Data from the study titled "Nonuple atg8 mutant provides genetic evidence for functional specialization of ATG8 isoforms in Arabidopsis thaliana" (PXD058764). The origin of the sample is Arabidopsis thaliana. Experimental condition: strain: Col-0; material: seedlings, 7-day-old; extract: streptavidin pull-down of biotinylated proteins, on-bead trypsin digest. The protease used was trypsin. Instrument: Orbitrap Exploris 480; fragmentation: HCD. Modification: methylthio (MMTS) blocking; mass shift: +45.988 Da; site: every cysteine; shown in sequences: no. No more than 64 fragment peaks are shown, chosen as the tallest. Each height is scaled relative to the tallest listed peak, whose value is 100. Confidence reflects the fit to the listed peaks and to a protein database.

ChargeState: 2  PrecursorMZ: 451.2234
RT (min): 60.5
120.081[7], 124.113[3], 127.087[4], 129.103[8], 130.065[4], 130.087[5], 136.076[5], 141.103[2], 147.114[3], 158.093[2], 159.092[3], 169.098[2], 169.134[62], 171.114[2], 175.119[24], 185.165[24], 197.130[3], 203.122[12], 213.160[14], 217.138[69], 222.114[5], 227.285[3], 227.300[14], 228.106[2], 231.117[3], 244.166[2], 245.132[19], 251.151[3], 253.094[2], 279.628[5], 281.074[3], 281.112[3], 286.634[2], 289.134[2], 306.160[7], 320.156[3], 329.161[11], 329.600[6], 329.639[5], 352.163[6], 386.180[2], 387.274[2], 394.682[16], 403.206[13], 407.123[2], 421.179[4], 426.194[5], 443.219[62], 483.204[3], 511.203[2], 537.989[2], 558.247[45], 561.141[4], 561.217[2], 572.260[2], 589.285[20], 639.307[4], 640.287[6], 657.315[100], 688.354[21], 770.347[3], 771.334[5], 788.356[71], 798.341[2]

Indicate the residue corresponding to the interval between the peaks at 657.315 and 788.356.
The gap comes to 131.041. The residue that fits is methionine (M), residue mass 131.040.

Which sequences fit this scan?
1) IMVDHMR | 99%

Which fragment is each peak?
{"657.315": "y5", "788.356": "y6", "217.138": "a2", "443.219": "y3", "558.247": "y4", "175.119": "y1", "245.132": "b2", "394.682": "y6++", "203.122": "int. MV-CO", "329.161": "y5++", "306.160": "y2", "640.287": "y5-NH3", "352.163": "int. VDH", "279.628": "y4++", "771.334": "y6-NH3", "426.194": "y3-NH3", "639.307": "y5-H2O", "770.347": "y6-H2O", "483.204": "int. MVDH", "231.117": "int. MV", "320.156": "y5-H2O++", "253.094": "int. DH", "158.093": "y1-NH3", "289.134": "y2-NH3"}

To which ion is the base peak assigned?
The ion observed at m/z 657.315 is y5. It represents the last 5 residues (VDHMR), charge 1+.